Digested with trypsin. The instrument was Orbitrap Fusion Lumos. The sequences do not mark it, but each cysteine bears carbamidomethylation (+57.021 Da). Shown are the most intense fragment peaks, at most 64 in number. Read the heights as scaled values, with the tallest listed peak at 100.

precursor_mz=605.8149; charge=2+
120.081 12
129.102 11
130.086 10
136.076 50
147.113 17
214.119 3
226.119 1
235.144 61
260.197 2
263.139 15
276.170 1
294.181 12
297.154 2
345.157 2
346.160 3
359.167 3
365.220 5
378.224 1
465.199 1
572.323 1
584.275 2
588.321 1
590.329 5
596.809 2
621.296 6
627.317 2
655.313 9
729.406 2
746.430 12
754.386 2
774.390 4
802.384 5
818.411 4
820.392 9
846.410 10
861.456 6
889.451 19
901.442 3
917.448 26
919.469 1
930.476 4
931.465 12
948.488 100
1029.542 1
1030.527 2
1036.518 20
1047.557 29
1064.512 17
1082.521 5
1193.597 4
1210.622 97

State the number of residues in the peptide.
The peptide is 10 residues long.

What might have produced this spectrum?
YVSDRPQAFK 99%

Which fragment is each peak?
F immonium 120.081
y1-H2O 129.102
y1-NH3 130.086
Y immonium 136.076
y1 147.113
int PQ 226.119
a2 235.144
b2 263.139
y2-H2O 276.170
y2 294.181
int PQA 297.154
int SDR 359.167
y3 365.220
b4 465.199
y5 590.329
prec-H2O 2+ 596.809
b5 621.296
y6-NH3 729.406
y6 746.430
a7 818.411
b7 846.410
y7 861.456
a8 889.451
b8 917.448
y8-H2O 930.476
y8-NH3 931.465
y8 948.488
y9-H2O 1029.542
y9-NH3 1030.527
a9 1036.518
y9 1047.557
b9 1064.512
prec 1210.622

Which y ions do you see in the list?
y1, y2, y3, y5, y6, y7, y8 and y9.

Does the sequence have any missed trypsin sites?
No missed cleavages.